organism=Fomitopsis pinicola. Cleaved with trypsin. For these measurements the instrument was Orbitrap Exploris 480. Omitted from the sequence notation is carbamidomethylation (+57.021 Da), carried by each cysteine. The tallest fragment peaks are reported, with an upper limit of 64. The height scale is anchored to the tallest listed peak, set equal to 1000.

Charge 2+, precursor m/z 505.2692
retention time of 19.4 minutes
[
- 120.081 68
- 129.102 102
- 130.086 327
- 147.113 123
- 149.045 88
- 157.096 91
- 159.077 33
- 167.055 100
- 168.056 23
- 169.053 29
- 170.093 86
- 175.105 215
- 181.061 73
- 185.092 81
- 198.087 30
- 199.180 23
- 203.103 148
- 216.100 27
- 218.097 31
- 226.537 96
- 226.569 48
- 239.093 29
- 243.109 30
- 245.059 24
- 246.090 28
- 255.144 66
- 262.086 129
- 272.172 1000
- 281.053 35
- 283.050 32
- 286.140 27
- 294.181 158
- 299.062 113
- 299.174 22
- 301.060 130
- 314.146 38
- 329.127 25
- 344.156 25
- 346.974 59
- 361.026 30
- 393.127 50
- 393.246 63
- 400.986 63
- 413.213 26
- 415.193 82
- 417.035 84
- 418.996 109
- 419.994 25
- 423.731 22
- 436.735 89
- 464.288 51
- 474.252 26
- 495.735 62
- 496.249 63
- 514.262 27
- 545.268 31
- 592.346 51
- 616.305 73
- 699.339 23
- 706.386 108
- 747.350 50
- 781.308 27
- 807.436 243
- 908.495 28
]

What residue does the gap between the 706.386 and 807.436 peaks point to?
The match is threonine (T): gap 101.050, residue mass 101.048.

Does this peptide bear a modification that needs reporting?
None.

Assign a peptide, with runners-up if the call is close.
1. TTTNQAVFK 0.99

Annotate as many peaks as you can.
120.081 [imm(F)], 129.102 [y(1)-H2O], 130.086 [y(1)-NH3], 147.113 [y(1)], 175.105 [a(2)], 185.092 [b(2)-H2O], 203.103 [b(2)], 286.140 [b(3)-H2O], 294.181 [y(2)], 299.174 [internal-QAV], 314.146 [internal-NQA], 344.156 [internal-TNQ], 393.246 [y(3)], 413.213 [internal-NQAV], 415.193 [internal-TNQA], 464.288 [y(4)], 592.346 [y(5)], 699.339 [b(7)-NH3], 706.386 [y(6)], 807.436 [y(7)], 908.495 [y(8)]
Probably co-isolated: NM[Oxidation]MAASDPR, charge 2, m/z 504.72; its peaks: 262.086 [b(2)], 272.172 [y(2)], 393.127 [b(3)], 545.268 [y(5)], 616.305 [y(6)], 747.350 [y(7)]